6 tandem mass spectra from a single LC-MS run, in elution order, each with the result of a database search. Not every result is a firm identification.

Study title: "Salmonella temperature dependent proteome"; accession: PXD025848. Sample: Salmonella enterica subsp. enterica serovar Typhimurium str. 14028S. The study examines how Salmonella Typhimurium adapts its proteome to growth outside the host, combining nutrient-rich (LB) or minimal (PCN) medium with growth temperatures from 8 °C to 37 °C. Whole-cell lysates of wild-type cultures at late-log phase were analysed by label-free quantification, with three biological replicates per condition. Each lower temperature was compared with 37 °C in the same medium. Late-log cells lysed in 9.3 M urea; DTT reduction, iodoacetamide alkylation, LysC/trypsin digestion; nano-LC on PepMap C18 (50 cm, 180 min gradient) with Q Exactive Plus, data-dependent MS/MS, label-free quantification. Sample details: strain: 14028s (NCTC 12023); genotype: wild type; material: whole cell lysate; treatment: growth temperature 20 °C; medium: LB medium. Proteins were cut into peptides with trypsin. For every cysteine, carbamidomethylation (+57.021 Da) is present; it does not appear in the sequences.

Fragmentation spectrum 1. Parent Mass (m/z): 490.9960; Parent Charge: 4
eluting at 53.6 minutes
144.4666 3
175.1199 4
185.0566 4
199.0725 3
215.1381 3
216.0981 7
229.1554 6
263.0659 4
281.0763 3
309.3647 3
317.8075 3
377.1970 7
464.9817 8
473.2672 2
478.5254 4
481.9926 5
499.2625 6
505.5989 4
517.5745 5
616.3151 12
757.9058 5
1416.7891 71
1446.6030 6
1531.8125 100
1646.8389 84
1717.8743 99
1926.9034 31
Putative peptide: NEADN[Deamidated]GLRNTRGTIAMAR
Reliability: uncertain
Other possibilities: N[Deamidated]EADNGLRNTRGTIAMAR, outside chance; NEADNGLRN[Deamidated]TRGTIAMAR, outside chance
Peak identities (best match):
- y14, 1531.81
- y16, 1717.87
- y15, 1646.84
- y13, 1416.79
- y17+++, 616.32
- y3, 377.20
- a2, 216.10
- y1, 175.12
- int(TI), 215.14

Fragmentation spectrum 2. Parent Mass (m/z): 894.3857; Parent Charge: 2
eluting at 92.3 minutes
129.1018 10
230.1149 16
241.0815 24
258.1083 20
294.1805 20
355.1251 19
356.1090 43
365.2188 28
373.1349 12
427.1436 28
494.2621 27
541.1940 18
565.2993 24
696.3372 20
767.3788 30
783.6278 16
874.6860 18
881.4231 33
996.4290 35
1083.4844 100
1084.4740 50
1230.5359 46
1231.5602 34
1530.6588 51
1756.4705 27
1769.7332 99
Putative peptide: QEDANFSN[Deamidated]NAMAEAFK
Reliability: probable
Other possibilities: QEDANFSNN[Deamidated]AMAEAFK, outside chance
Monoisotopic mass: 1786.7468 Da
Residues whose order the peaks leave open: Q1-E2, A4-N5, F15-K16
Peak identities (best match):
- y10, 1083.48
- y14, 1530.66
- y11, 1230.54
- b3-NH3, 356.11
- y9, 996.43
- y8, 881.42
- y7, 767.38
- y3, 365.22
- b4-NH3, 427.14
- y4, 494.26
- y5, 565.30
- b2-NH3, 241.08
- y2, 294.18
- b2, 258.11
- y6, 696.34
- b3-H2O, 355.13
- b5-NH3, 541.19
- a2, 230.11
- b3, 373.13
- y1-H2O, 129.10

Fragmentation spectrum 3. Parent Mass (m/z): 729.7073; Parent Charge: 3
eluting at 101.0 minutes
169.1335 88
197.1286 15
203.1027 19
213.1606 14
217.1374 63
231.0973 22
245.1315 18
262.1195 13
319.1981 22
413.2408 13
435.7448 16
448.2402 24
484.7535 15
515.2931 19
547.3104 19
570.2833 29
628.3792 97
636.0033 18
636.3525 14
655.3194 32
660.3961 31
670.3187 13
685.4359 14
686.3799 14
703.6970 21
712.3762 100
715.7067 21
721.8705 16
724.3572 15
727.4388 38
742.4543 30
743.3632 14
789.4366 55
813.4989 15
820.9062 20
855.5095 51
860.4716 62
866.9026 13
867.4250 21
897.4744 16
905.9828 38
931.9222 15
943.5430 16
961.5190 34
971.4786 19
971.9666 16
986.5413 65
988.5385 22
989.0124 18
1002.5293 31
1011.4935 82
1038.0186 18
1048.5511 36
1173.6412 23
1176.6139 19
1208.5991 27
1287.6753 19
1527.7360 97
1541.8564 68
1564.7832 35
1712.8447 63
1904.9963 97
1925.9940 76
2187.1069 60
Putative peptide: [Carbamyl]-AFDHRLIDQSTAEIVETAK
Reliability: favoured
Peak identities:
- b13, 1527.74
- b8, 1011.49
- y17, 1925.99
- y8, 860.47
- p, 2187.11
- y7, 789.44
- y16++, 905.98
- y10, 1048.55
- y9, 961.52
- b11-H2O++, 655.32
- y6, 660.40
- b9++, 570.28
- y4, 448.24
- y3, 319.20
- b14++, 820.91
- y11, 1176.61
- y5, 547.31
- y16-NH3++, 897.47
- int(AEIV), 413.24
- b2, 262.12

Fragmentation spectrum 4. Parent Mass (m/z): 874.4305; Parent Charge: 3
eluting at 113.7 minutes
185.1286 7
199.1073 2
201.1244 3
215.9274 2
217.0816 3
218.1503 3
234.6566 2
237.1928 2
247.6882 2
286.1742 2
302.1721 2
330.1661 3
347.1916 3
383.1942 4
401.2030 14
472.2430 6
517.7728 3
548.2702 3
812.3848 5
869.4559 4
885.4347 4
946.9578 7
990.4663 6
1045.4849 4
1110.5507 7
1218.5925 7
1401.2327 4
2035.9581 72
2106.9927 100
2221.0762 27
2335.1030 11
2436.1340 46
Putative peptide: AITDIAGSSAWFERGFVTYSNEAK via the M+1 peak
Reliability: probable
Monoisotopic mass: 2619.2605 Da
Residues whose order the peaks leave open: A1-I2, G7-V17, T18-Y19, S20-N21, A23-K24
Peak identities:
- y19, 2106.99
- y18, 2035.96
- y22, 2436.13
- b4, 401.20
- y21, 2335.10
- b18-NH3++, 946.96
- b2, 185.13
- y20++, 1110.55
- y22++, 1218.59
- y7, 812.38
- b4-H2O, 383.19
- y19-NH3++, 1045.48
- int(TD), 217.08
- y2-NH3, 201.12
- y5, 548.27
- y2, 218.15
- y3, 347.19
- y3-NH3, 330.17
- b3, 286.17

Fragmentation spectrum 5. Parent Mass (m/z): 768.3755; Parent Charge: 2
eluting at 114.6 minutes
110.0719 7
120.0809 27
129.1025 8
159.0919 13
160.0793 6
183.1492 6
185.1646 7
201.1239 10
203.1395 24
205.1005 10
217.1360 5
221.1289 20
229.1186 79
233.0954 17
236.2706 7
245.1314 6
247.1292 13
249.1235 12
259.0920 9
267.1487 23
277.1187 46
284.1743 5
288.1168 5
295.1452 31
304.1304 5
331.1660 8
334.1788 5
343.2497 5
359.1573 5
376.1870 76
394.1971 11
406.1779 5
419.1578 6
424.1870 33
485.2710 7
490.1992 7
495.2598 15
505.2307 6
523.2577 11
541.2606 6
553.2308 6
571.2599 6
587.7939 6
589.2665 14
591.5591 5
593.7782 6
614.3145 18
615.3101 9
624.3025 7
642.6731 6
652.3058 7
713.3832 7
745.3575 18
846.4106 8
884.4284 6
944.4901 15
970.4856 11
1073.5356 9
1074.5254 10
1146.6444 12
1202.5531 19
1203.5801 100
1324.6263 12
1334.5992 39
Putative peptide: MTADAVKQVEEMLA
Reliability: probable
Monoisotopic mass: 1534.7371 Da
Residues whose order the peaks leave open: M1-T2, K7-V9, L13-A14
Peak identities:
- y2, 203.14
- b11, 1202.55
- b2, 233.10
- b9, 944.49
- b6, 589.27
- a2, 205.10
- b10, 1073.54
- b5, 490.20
- b6-H2O, 571.26
- b4, 419.16
- y3, 334.18
- b3, 304.13

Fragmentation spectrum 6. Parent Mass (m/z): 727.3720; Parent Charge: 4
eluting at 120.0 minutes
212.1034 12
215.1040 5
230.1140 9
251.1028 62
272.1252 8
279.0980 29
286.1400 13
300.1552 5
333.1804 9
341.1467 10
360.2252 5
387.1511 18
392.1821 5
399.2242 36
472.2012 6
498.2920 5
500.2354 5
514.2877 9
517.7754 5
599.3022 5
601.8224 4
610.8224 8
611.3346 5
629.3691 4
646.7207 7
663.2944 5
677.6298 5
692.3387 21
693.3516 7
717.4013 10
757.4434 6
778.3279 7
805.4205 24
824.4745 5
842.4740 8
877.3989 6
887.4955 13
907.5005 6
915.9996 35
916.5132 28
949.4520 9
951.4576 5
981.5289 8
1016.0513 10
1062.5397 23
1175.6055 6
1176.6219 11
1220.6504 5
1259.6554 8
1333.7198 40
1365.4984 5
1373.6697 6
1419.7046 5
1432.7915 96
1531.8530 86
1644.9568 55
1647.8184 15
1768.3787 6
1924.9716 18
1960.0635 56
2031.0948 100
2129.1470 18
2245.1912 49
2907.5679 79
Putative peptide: LQQYREMLIADGIDPNELLNSMAAAK via the M+2 peak
Reliability: probable
Monoisotopic mass: 2903.4521 Da
Residues whose order the peaks leave open: L1-M7, I9-I13, D14-L18, N20-M22, A23-K26
Peak identities:
- y8, 805.42
- b8, 1062.54
- y7, 692.34
- b7, 949.45
- y13, 1373.67
- y4, 360.23